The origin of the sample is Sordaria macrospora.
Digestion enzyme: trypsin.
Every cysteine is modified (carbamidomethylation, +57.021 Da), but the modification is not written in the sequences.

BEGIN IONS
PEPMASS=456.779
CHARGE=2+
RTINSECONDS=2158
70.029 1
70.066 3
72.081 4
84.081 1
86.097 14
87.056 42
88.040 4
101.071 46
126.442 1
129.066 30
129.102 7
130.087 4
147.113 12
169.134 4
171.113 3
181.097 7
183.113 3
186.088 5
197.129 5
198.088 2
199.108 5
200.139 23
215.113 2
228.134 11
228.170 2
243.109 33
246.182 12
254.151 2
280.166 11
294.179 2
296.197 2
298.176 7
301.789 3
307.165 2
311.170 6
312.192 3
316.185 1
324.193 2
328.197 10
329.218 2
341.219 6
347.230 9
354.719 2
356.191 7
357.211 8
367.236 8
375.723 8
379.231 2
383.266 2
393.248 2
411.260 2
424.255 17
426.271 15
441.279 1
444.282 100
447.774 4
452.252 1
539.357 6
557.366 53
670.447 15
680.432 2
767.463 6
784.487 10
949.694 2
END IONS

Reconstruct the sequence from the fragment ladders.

The neutral mass is 911.543 Da for the 2+ precursor at m/z 456.779.

Beginning at water plus a proton (19.018), read the y ions from the C-terminus:
y1 147.113: +128.095 = K
y2 246.182: +99.069 = V
y3 347.230: +101.048 = T
y4 444.282: +97.052 = P
y5 557.366: +113.084 = L/I
y6 670.447: +113.081 = L/I
y7 784.487: +114.040 = N
Subtract the last y ion from the whole peptide (MH+): 128.06 = a gap, perhaps Q, or A + G

Reading from the N-terminal end, the b series starts at a proton (1.007):
b? 129.066: +128.059 = a gap, perhaps Q, or A + G
b? 243.109: +114.043 = N
b? 356.191: +113.082 = L/I

Partial sequence: <128.059>NLLPTVK. L is written for L/I.

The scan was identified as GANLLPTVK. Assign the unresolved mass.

GA weighs 128.059, for the gap of 128.059.
Calculated mass 911.544 Da; observed 911.543 Da.

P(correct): 0.99
Ions assigned: 444.282 -> y4; 557.366 -> y5; 101.071 -> a2; 87.056 -> Imm-N; 243.109 -> b3; 129.066 -> b2; 200.139 -> int(NL-CO); 426.271 -> y4-H2O; 670.447 -> y6; 86.097 -> Imm-L/I; 147.113 -> y1; 246.182 -> y2; 228.134 -> int(NL); 280.166 -> int(PTV-H2O); 328.197 -> a4; 784.487 -> y7; 347.230 -> y3; 181.097 -> int(PT-H2O); 298.176 -> int(PTV); 356.191 -> b4; 129.102 -> y1-H2O; 539.357 -> y5-H2O; 341.219 -> int(NLL); 767.463 -> y7-NH3; 199.108 -> int(PT); 186.088 -> int(AN); 130.087 -> y1-NH3; 72.081 -> Imm-V; 447.774 -> precursor-H2O++; 70.066 -> Imm-P; 171.113 -> int(PT-CO); 312.192 -> int(LPT); 329.218 -> y3-H2O; 228.170 -> y2-H2O; 411.260 -> int(LPTV); 294.179 -> int(LPT-H2O); 215.113 -> a3; 452.252 -> b5-NH3; 84.081 -> Imm-K-NH3